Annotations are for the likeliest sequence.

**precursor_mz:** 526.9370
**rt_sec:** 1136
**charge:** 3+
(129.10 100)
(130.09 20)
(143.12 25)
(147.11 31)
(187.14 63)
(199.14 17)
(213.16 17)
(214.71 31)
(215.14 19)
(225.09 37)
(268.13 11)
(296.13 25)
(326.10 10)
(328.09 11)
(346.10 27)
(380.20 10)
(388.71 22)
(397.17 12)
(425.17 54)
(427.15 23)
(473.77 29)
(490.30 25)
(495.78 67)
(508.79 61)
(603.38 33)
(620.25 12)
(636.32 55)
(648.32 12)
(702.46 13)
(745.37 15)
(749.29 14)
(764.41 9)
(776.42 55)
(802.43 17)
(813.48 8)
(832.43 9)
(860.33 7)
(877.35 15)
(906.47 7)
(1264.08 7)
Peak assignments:
y1-18: 129.10
y5: 603.38
y1: 147.11
y4: 490.30
y1-17: 130.09
b8: 877.35
b7: 749.29
y6: 702.46
b6: 620.25
y7-17: 813.48
b8-17: 860.33
Peptide call: KDSDSSEQVLTNKK (prob. 0.90)
Chemical formula: C64H111N19O27
Calculated monoisotopic mass: 1577.7897 Da
Backbone bonds with an ion: 6 of 13
Taxon: Plasmodium falciparum

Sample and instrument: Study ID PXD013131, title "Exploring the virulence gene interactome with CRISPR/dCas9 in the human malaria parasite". The sample was obtained from Plasmodium falciparum 3D7. Sample conditions: strain: 3D7. The digestion used trypsin. MS2 spectra: HCD, acquired on Q Exactive HF-X.